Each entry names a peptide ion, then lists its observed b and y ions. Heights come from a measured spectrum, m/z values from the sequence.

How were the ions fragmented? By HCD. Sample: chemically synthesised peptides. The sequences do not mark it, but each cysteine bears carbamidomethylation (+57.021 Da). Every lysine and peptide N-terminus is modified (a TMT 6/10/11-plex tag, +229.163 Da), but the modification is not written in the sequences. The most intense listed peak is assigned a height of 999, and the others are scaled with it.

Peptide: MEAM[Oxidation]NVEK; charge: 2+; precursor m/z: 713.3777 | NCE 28
{361.211, 615} "b1"
{376.276, 999} "y1"
{490.253, 768} "b2"
{505.318, 527} "y2"
{561.290, 307} "b3"
{604.387, 99} "y3"
{708.326, 209} "b4"
{718.430, 285} "y4"
{822.369, 143} "b5"
{865.465, 88} "y5"
{921.437, 165} "b6"
{936.502, 263} "y6"
{1050.480, 329} "b7"
{1065.545, 252} "y7"

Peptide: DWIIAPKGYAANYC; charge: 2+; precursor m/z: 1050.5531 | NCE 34
{179.048, 120} "y1"
{342.112, 120} "y2"
{345.197, 999} "b1"
{456.155, 20} "y3"
{531.276, 749} "b2"
{641.900, 100} "b7^2"
{644.361, 679} "b3"
{670.411, 80} "b8^2"
{751.942, 160} "b9^2"
{757.445, 400} "b4"
{787.461, 170} "b10^2"
{822.979, 120} "b11^2"
{828.482, 300} "b5"
{880.001, 230} "b12^2"
{961.532, 60} "b13^2"
{1175.572, 20} "y8"
{1272.624, 250} "y9"
{1343.661, 120} "y10"
{1456.746, 50} "y11"
{1569.830, 20} "y12"

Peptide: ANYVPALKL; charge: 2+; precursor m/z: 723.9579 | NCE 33
{132.102, 10} "y1"
{301.207, 210} "b1"
{385.771, 10} "y5^2"
{415.250, 170} "b2"
{489.360, 120} "y2"
{578.314, 410} "b3"
{602.444, 90} "y3"
{658.411, 390} "b8^2"
{673.481, 30} "y4"
{677.382, 759} "b4"
{770.534, 999} "y5"
{845.472, 50} "b6"
{869.602, 110} "y6"
{958.556, 50} "b7"
{1032.666, 40} "y7"
{1146.708, 80} "y8"

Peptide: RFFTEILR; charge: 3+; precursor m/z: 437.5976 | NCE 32
{175.119, 529} "y1"
{193.639, 150} "b1^2"
{267.173, 30} "b2^2"
{288.203, 160} "y2"
{316.192, 20} "y5^2"
{340.708, 30} "b3^2"
{386.271, 20} "b1"
{391.232, 60} "b4^2"
{401.287, 380} "y3"
{455.753, 999} "b5^2"
{512.295, 509} "b6^2"
{530.330, 470} "y4"
{568.837, 200} "b7^2"
{631.377, 420} "y5"
{778.446, 100} "y6"
{781.456, 10} "b4"
{910.498, 190} "b5"
{925.514, 100} "y7"
{1023.582, 70} "b6"

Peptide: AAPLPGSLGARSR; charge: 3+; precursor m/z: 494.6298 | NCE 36
{175.119, 150} "y1"
{262.151, 50} "y2"
{273.659, 20} "y5^2"
{301.207, 180} "b1"
{330.201, 50} "y6^2"
{372.244, 999} "b2"
{373.717, 50} "y7^2"
{402.228, 20} "y8^2"
{418.252, 10} "y3"
{450.754, 569} "y9^2"
{469.297, 140} "b3"
{489.289, 80} "y4"
{507.296, 40} "y10^2"
{546.311, 130} "y5"
{555.823, 240} "y11^2"
{582.381, 729} "b4"
{591.341, 130} "y12^2"
{610.869, 30} "b11^2"
{654.385, 60} "b12^2"
{659.395, 50} "y6"
{736.456, 40} "b6"
{746.427, 50} "y7"
{803.448, 100} "y8"
{823.488, 70} "b7"
{900.501, 240} "y9"
{1013.585, 20} "y10"
{1110.638, 10} "y11"

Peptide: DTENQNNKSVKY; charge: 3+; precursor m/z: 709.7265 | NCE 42
{345.197, 939} "b1"
{446.245, 390} "b2"
{539.339, 999} "y2"
{541.852, 120} "y5^2"
{575.287, 889} "b3"
{598.874, 130} "y6^2"
{638.407, 430} "y3"
{655.895, 130} "y7^2"
{689.330, 739} "b4"
{701.870, 330} "b8^2"
{719.925, 140} "y8^2"
{725.440, 889} "y4"
{745.386, 470} "b9^2"
{776.946, 150} "y9^2"
{794.920, 230} "b10^2"
{817.389, 569} "b5"
{841.467, 130} "y10^2"
{891.991, 200} "y11^2"
{931.432, 420} "b6"
{1045.475, 480} "b7"
{1310.783, 80} "y7"

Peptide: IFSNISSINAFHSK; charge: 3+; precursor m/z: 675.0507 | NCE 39
{300.687, 410} "y3^2"
{343.254, 170} "b1"
{374.221, 220} "y4^2"
{376.276, 310} "y1"
{409.740, 60} "y5^2"
{463.308, 999} "y2"
{466.761, 90} "y6^2"
{490.323, 120} "b2"
{523.303, 30} "y7^2"
{577.355, 110} "b3"
{600.367, 589} "y3"
{610.335, 20} "y9^2"
{666.877, 220} "y10^2"
{691.398, 659} "b4"
{747.435, 390} "y4"
{804.482, 210} "b5"
{818.472, 130} "y5"
{891.514, 170} "b6"
{932.515, 170} "y6"
{978.546, 210} "b7"
{1091.630, 50} "b8"
{1205.673, 70} "b9"
{1219.663, 50} "y9"
{1276.710, 50} "b10"
{1423.778, 20} "b11"

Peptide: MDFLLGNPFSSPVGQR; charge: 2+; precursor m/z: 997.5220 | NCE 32
{175.119, 192} "y1"
{360.199, 77} "y3"
{361.211, 269} "b1"
{476.238, 999} "b2"
{556.320, 230} "y5"
{623.306, 461} "b3"
{643.352, 115} "y6"
{730.384, 115} "y7"
{736.390, 615} "b4"
{849.474, 500} "b5"
{877.453, 38} "y8"
{906.496, 230} "b6"
{974.505, 615} "y9"
{1020.539, 577} "b7"
{1088.548, 154} "y10"
{1145.570, 615} "y11"
{1258.654, 384} "y12"
{1264.660, 77} "b9"
{1351.692, 77} "b10"
{1371.738, 192} "y13"
{1438.724, 77} "b11"
{1518.806, 384} "y14"
{1633.833, 154} "y15"
{1634.845, 154} "b13"

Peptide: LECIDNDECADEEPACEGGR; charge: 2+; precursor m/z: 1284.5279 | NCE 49
{175.119, 470} "y1"
{232.140, 80} "y2"
{289.162, 539} "y3"
{343.254, 899} "b1"
{418.204, 140} "y4"
{472.297, 999} "b2"
{578.235, 90} "y5"
{632.328, 559} "b3"
{649.272, 80} "y6"
{745.412, 130} "b4"
{746.325, 629} "y7"
{860.439, 280} "b5"
{875.368, 70} "y8"
{974.481, 60} "b6"
{1004.410, 140} "y9"
{1089.508, 170} "b7"
{1119.437, 20} "y10"

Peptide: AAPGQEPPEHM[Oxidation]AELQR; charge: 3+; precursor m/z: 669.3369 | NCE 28
{175.119, 30} "y1"
{301.207, 20} "b1"
{372.244, 90} "b2"
{416.262, 30} "y3"
{450.721, 50} "y7^2"
{526.319, 30} "b4"
{545.304, 10} "y4"
{563.769, 30} "y9^2"
{612.296, 999} "y10^2"
{616.341, 30} "y5"
{622.317, 50} "b10^2"
{654.377, 100} "b5"
{676.817, 10} "y11^2"
{695.835, 30} "b11^2"
{731.353, 20} "b12^2"
{763.377, 40} "y6"
{783.420, 480} "b6"
{795.875, 30} "b13^2"
{817.883, 10} "y14^2"
{852.417, 10} "b14^2"
{900.436, 20} "y7"
{916.446, 20} "b15^2"
{1106.568, 20} "b9"
{1126.531, 40} "y9"
{1223.584, 30} "y10"